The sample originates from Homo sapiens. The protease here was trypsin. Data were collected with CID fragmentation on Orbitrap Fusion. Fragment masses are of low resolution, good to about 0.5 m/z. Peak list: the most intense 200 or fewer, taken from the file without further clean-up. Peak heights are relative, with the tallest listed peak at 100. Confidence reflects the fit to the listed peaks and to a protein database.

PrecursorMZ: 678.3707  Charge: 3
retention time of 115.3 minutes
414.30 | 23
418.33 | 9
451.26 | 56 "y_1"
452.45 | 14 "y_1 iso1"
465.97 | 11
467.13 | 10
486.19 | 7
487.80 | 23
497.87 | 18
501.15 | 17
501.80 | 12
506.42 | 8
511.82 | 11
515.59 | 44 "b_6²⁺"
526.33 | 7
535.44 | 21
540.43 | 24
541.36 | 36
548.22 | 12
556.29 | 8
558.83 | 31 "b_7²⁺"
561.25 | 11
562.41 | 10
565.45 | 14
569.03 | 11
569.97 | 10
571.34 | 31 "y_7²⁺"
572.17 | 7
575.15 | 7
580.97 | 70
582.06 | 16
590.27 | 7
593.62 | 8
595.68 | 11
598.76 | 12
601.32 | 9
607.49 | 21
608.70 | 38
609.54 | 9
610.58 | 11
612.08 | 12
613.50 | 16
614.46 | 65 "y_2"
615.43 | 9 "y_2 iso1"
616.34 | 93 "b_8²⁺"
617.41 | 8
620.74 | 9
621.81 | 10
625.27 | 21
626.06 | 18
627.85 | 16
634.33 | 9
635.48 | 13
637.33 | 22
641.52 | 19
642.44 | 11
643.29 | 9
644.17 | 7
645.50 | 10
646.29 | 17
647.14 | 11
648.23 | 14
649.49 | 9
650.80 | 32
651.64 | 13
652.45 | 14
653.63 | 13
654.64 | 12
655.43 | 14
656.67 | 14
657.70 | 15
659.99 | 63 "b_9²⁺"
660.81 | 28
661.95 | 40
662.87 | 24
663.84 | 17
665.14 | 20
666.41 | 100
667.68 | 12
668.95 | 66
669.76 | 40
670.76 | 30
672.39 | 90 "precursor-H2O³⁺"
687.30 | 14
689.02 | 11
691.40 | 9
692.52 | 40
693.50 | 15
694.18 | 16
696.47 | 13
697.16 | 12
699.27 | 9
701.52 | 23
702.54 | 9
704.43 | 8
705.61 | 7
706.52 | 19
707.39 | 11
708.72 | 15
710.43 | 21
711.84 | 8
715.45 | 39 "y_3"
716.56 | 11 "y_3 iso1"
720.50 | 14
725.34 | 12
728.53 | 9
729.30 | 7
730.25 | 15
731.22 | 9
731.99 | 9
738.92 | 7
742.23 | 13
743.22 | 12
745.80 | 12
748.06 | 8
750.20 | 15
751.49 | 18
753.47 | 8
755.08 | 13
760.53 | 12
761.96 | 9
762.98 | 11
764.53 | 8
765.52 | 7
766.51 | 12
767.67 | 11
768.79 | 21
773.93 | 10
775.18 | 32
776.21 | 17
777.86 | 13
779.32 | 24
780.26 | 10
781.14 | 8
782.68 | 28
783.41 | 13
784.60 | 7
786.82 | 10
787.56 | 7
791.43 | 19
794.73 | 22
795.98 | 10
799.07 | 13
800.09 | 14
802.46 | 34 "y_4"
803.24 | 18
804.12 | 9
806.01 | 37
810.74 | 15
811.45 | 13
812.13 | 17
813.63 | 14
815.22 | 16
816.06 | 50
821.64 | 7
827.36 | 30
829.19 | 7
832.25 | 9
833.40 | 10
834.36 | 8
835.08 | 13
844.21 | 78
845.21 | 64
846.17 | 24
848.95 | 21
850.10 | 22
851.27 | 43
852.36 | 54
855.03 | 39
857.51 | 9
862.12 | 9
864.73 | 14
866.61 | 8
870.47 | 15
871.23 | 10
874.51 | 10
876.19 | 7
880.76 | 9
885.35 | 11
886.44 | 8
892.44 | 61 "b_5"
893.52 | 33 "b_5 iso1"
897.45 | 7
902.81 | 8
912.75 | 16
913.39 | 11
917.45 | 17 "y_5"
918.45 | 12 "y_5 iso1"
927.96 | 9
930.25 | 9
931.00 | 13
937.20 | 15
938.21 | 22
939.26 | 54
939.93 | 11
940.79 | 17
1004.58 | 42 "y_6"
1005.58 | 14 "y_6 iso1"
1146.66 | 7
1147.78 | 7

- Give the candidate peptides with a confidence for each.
  (tmtpro)-MVPFLHSDSTYK(tmtpro), confident

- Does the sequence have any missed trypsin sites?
  The peptide contains none.

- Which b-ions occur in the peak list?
  b5, b6, b7, b8 and b9.

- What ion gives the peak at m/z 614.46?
  The ion observed at m/z 614.46 is y_2. It represents the last 2 residues (YK), charge 1+.

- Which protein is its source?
  tRNA (guanine(10)-N(2))-methyltransferase TRMT11 (TRMT11, Q7Z4G4), residues 98 to 109.